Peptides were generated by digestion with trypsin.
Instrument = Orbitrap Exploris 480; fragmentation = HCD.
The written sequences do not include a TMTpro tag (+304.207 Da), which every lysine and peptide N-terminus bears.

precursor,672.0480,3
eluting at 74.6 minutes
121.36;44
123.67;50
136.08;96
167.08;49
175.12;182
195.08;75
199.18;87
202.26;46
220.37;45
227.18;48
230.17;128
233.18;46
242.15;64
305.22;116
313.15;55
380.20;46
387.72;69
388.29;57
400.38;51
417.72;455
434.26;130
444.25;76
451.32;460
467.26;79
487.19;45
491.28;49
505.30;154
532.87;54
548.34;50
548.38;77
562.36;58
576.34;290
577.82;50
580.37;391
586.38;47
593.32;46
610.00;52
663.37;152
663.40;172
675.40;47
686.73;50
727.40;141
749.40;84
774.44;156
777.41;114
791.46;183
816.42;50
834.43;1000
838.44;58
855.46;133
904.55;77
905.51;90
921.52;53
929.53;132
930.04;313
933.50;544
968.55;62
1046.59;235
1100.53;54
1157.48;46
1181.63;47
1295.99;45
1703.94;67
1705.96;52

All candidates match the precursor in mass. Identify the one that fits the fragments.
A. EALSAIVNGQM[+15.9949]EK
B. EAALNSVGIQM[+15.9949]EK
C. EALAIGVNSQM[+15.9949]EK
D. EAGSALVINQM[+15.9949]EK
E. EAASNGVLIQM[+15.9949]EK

The answer is EAASNGVLIQM[+15.9949]EK, option E. Count of matched b and y ions: 6 for A, 10 for B, 7 for C, 7 for D and 13 for E.

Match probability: 99%
Identified fragments: 451.32 y1, 580.37 y2, 727.40 y3, 855.46 y4, 968.55 y5, 434.26 b1, 505.30 b2, 576.34 b3, 663.37 b4, 777.41 b5, 834.43 b6, 933.50 b7, 1046.59 b8, 562.36 y2-H2O, 663.40 y3-CH4SO, 791.46 y4-CH4SO, 838.44 y4-NH3, 904.55 y5-CH4SO, 816.42 b6-H2O, 548.34 a3, 905.51 a7, 199.18 internal-LI-CO, 227.18 internal-LI, 242.15 internal-IQ, 305.22 cleaved tag